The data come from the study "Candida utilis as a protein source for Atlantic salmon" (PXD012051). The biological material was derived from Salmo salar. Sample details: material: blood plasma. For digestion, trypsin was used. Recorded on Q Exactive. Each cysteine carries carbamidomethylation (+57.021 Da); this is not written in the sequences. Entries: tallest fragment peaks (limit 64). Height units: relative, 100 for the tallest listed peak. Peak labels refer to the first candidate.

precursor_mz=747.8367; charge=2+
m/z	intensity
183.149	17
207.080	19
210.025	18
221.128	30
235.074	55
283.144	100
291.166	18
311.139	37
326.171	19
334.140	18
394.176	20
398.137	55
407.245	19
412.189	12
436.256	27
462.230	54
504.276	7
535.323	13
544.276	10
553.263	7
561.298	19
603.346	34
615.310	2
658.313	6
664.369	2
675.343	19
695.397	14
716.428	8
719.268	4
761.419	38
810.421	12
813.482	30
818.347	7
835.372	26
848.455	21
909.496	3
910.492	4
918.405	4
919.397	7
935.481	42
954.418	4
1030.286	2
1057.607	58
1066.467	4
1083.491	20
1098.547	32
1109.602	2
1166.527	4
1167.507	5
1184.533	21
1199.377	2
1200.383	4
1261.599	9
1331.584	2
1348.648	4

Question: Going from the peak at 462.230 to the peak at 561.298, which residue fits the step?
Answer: They sit 99.068 apart, and that matches valine (V) (residue mass 99.068).

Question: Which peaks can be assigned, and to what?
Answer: a2 at 283.144, y3 at 291.166, b2 at 311.139, b3-H2O at 394.176, b3 at 412.189, y5 at 462.230, y6-NH3 at 544.276, y6 at 561.298, y7-NH3 at 658.313, y7 at 675.343, y8-NH3 at 818.347, y8 at 835.372, y9-H2O at 918.405, y9-NH3 at 919.397, y10-NH3 at 1066.467, y10 at 1083.491, y11-H2O at 1166.527, y11-NH3 at 1167.507, y11 at 1184.533

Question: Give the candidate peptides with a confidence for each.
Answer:
- YFTFTCNVGNSGK (confidence 0.99)

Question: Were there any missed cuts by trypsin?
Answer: None.

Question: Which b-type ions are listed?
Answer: b2 and b3.

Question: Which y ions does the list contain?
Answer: y3, y5, y6, y7, y8, y10 and y11.

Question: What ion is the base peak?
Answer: Peak at m/z 283.144, assigned a2: the first 2 residues (YF), charge 1+, minus CO.